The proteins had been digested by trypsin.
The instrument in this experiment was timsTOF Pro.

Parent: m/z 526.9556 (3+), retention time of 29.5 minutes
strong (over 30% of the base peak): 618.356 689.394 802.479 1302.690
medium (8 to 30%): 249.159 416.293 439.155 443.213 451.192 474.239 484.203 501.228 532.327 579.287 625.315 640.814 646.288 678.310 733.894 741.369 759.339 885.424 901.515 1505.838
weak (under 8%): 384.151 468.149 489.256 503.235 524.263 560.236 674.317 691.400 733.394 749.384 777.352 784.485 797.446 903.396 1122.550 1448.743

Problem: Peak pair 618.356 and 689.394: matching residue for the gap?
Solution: For a gap of 71.038, the match is alanine (A), with residue mass 71.037.

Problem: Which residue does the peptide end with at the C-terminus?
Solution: K, that is, lysine.

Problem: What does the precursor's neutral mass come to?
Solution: In daltons, 1577.845, from (m/z − 1.00728) × 3.

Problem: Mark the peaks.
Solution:
249.159 → a2
416.293 → y3
489.256 → y13³⁺
618.356 → y5
678.310 → b6
689.394 → y6
802.479 → y7
1302.690 → y12
1448.743 → y13-NH3

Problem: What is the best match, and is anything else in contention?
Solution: LYGTENVIASDIRK (99%)